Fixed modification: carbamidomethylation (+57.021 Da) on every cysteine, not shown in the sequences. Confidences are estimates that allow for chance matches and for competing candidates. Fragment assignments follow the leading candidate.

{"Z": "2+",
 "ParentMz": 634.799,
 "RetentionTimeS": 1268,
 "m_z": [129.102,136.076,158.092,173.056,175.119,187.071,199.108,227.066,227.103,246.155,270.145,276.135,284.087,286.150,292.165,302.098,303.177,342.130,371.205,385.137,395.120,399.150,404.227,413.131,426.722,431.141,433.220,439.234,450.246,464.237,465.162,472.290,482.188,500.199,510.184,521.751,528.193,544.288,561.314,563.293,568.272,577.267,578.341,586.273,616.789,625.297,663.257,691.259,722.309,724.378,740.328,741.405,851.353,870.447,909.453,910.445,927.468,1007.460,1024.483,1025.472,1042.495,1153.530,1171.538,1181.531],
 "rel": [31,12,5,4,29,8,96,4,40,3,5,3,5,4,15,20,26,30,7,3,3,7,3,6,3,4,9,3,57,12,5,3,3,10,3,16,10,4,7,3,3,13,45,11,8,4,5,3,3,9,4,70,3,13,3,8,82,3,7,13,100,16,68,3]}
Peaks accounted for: y1 = 175.119; y2 = 246.155; y3 = 303.177; y4 = 450.246; y5 = 578.341; y6 = 741.405; y6^2 = 371.205; y7 = 870.447; y8 = 927.468; y8^2 = 464.237; y9 = 1042.495; y9^2 = 521.751; y10 = 1171.538; y10^2 = 586.273; b2 = 227.103; b3 = 342.130; b4 = 399.150; b5 = 528.193; b6 = 691.259; y1-NH3 = 158.092; y3-NH3 = 286.150; y4-NH3 = 433.220; y5-NH3 = 561.314; y6-NH3 = 724.378; y7-H2O^2 = 426.722; y8-H2O = 909.453; y8-NH3 = 910.445; y9-H2O = 1024.483; y9-NH3 = 1025.472; y10-H2O = 1153.530; y10-H2O^2 = 577.267; b5-H2O = 510.184; a2 = 199.108; a5 = 500.199; internal DG = 173.056; internal GE = 187.071; internal FGA = 276.135; internal EDG-H2O = 284.087; internal YK = 292.165; internal EDG = 302.098; internal KFGA = 404.227; internal EDGE = 431.141; internal YKF = 439.234; internal DGEY = 465.162; imm Y = 136.076
Proposed peptide: PEDGEYKFGAR - confident, 99%
Mods: none
Calculated monoisotopic mass: 1267.5833 Da
Explained intensity: 90%
Cleavages seen: 10 of 10
Precursor neutral mass: 1267.583 Da
Order not shown by the fragments: none

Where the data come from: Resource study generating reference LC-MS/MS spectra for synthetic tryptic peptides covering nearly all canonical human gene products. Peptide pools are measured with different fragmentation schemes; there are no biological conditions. Recorded for this sample: run type: standard. The technique used to fragment the peptides was HCD. Sample: chemically synthesised peptides.